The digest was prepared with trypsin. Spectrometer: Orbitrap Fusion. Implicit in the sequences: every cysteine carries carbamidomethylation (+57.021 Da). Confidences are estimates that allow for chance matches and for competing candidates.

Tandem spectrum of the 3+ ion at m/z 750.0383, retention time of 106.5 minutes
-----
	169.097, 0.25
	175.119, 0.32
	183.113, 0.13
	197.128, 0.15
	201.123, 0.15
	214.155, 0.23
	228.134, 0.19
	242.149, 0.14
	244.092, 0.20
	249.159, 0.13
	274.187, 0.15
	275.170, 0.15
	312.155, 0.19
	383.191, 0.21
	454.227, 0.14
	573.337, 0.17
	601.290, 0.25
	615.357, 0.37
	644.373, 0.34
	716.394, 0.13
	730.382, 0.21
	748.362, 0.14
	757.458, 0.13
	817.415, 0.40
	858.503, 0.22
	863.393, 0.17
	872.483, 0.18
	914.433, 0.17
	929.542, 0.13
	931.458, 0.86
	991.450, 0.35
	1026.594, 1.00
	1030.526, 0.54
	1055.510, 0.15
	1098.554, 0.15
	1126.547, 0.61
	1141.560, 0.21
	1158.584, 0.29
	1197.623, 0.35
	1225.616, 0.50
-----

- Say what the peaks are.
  {"175.119": "y1 +R", "274.187": "y2 +V", "615.357": "y5 +NQV", "730.382": "y6 +D", "817.415": "y7 +S", "931.458": "y8 +N", "1030.526": "y9 +V", "1158.584": "y10 +Q", "169.097": "b2 +AP", "383.191": "b4 +VD", "454.227": "b5 +A", "748.362": "b7 +FF", "863.393": "b8 +D", "991.450": "b9 +Q", "914.433": "y8-NH3", "1141.560": "y10-NH3", "197.128": "int PV", "228.134": "int QV", "244.092": "int DQ", "312.155": "int PVD"}

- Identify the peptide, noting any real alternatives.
  - APVDAFFDQVQVNSDNQVVR	99%

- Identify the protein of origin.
  Glycine--tRNA ligase beta subunit (glyS, Q5LTQ5, Ruegeria pomeroyi), residues 691 to 710.